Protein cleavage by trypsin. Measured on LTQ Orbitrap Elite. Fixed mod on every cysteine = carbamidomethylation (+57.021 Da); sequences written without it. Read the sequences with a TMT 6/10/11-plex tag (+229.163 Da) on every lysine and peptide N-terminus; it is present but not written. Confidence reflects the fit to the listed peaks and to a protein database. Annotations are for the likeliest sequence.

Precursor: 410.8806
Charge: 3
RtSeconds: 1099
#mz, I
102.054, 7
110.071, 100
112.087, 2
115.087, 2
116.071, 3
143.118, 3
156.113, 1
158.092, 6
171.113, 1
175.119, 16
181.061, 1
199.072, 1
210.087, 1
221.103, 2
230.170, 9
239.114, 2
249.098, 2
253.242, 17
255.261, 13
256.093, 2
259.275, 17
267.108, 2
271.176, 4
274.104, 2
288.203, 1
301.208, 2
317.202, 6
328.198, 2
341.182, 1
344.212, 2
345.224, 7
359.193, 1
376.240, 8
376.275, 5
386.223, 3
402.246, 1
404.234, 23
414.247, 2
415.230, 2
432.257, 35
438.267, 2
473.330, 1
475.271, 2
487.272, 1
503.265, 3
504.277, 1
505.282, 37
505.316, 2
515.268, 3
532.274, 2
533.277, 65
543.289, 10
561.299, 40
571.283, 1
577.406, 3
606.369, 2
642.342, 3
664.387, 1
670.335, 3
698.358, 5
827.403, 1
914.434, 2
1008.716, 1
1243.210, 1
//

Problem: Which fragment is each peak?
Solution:
y1	175.119
y2	288.203
y3	345.224
y4	432.257
y5	561.299
y6	698.358
y7	827.403
y8	914.434
b1	317.202
b2	404.234
b3	533.277
b4	670.335
y1-NH3	158.092
y2-NH3	271.176
y3-NH3	328.198
y4-H2O	414.247
y4-NH3	415.230
y5-H2O	543.289
b2-H2O	386.223
b3-H2O	515.268
a2	376.240
a3	505.282
a4	642.342
internal-GL-CO	143.118
internal-GL	171.113
internal-EH-CO	239.114
internal-EH-H2O	249.098
internal-ESG-H2O	256.093
internal-EH	267.108
internal-ESG	274.104
imm(E)	102.054
imm(H)	110.071
imm(R-NH3)	112.087
tag ion	230.170

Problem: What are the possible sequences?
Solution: SSEHESGLR
Reliability: 99%

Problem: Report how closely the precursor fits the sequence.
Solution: A theoretical m/z of 410.8807 puts the error at -0.3 ppm.

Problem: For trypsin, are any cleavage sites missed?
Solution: Missed cleavages: none.